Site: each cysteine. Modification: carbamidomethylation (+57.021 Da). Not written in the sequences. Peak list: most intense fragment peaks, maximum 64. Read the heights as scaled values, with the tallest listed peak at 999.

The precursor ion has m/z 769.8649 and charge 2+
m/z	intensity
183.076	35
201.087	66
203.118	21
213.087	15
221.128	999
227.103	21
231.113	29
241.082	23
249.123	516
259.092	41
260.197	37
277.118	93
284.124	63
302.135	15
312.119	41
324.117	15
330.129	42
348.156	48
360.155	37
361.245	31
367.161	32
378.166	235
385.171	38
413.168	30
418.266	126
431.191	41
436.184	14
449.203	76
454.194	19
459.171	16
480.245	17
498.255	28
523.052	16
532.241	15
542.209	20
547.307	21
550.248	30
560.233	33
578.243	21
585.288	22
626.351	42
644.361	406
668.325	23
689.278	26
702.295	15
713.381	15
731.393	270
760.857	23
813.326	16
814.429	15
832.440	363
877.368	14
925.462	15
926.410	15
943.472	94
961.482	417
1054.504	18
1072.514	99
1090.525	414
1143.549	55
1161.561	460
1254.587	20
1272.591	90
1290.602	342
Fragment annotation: 260.197 = y2 +IK, 361.245 = y3 +T, 418.266 = y4 +G, 547.307 = y5 +E, 644.361 = y6 +P, 731.393 = y7 +S, 832.440 = y8 +T, 961.482 = y9 +E, 1090.525 = y10 +E, 1161.561 = y11 +A, 1290.602 = y12 +E, 249.123 = b2 +TF, 378.166 = b3 +E, 449.203 = b4 +A, 578.243 = b5 +E, 626.351 = y6-H2O, 713.381 = y7-H2O, 814.429 = y8-H2O, 943.472 = y9-H2O, 1072.514 = y10-H2O, 1143.549 = y11-H2O, 1272.591 = y12-H2O, 231.113 = b2-H2O, 360.155 = b3-H2O, 431.191 = b4-H2O, 560.233 = b5-H2O, 689.278 = b6-H2O, 221.128 = a2, 550.248 = a5, 760.857 = precursor-H2O²⁺, 183.076 = int EA-H2O, 201.087 = int EA, 227.103 = int PE, 241.082 = int EE-H2O, 259.092 = int EE, 277.118 = int FE, 284.124 = int PEG, 312.119 = int EAE-H2O, 330.129 = int EAE, 348.156 = int FEA, 385.171 = int PEGT, 459.171 = int EAEE, 498.255 = int PEGTI
Call: TFEAEETSPEGTIK
Match confidence: 0.99
Next best: none close
Modifications: none
Elemental formula: C66H103N15O27
Matched intensity: 94%
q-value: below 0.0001
Measured neutral mass: 1537.715 Da
Residues whose order the peaks leave open: T1-F2, I13-K14

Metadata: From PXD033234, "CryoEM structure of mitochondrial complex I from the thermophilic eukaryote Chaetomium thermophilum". Sampled organism(s): Thermochaetoides thermophila. The sample: material: purified mitochondrial complex I. enzyme=trypsin. Mass spectrometer: Orbitrap Fusion Lumos. Fragmentation method: HCD.